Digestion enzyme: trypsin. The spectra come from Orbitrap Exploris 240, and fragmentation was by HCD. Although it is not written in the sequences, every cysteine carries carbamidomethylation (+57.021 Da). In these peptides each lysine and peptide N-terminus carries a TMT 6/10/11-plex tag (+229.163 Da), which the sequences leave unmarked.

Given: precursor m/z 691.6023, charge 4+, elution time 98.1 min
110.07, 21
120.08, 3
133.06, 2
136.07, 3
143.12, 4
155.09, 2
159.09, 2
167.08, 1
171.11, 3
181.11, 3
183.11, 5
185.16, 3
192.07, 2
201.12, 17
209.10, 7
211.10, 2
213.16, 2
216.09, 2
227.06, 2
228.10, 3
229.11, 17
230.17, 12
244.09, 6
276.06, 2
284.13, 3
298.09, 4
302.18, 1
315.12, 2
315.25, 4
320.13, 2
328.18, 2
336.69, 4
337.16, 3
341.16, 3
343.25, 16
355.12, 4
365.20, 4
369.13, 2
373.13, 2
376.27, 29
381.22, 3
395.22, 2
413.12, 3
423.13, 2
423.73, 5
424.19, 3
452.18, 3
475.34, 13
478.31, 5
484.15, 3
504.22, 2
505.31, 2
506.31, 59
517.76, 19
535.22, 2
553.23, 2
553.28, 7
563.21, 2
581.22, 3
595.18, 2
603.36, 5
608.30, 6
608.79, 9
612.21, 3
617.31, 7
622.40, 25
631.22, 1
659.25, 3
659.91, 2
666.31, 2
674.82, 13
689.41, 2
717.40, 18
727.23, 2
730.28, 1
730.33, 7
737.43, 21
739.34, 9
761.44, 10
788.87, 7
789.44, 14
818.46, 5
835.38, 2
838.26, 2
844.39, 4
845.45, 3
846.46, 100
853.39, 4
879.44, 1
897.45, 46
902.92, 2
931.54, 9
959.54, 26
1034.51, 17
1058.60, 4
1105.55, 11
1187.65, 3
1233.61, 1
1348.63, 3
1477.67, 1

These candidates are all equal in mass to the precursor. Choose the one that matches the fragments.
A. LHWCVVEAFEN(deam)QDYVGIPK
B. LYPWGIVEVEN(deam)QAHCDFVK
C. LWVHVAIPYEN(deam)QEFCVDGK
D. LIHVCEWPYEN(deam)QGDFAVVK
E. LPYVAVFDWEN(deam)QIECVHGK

B
The number of matched b and y ions is 2 for A, 25 for B, 2 for C, 3 for D and 3 for E.

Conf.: 0.99
Fragment annotation: b5 846.46 | b2 506.31 | y5 897.45 | y1 376.27 | b6 959.54 | y3 622.40 | y4 737.43 | Imm-H 110.07 | y6^2 517.76 | internal VE-CO 201.12 | internal VE 229.11 | y6 1034.51 | b1 343.25 | b4 789.44 | y9^2 674.82 | y2 475.34 | cleaved tag 230.17 | y7 1105.55 | a4 761.44 | y8-NH3^2 608.79 | a6 931.54 | y10^2 739.34 | y10-H2O^2 730.33 | y8^2 617.31 | y11^2 788.87 | internal AH 209.10 | y7^2 553.28 | internal N(deam)Q 244.09 | y8-H2O^2 608.30 | a2 478.31 | a5 818.46 | b3 603.36 | internal GI-CO 143.12 | a1 315.25 | internal EN(deam)Q-H2O 355.12 | y12^2 853.39 | b7 1058.60 | internal HC 298.09 | y12-H2O^2 844.39 | y9 1348.63 | internal IV-CO 185.16 | internal HCD 413.12 | Imm-Y 136.07 | internal PWG 341.16 | Imm-F 120.08 | internal AH-CO 181.11 | internal QAH 337.16 | internal PW 284.13 | internal AHCD 484.15 | internal GI 171.11 | internal N(deam)QAH 452.18 | b8 1187.65 | Imm-W 159.09 | y9-NH3^2 666.31 | y13^2 902.92 | internal EN(deam)Q 373.13 | internal IV 213.16 | internal VE-H2O 211.10 | internal YPWG 504.22 | internal N(deam)Q-CO 216.09 | internal N(deam)QA 315.12 | internal CDF 423.13 | internal CD 276.06 | internal VEV 328.18 | internal AHC 369.13 | y10 1477.67 | y8 1233.61 | y5-H2O 879.44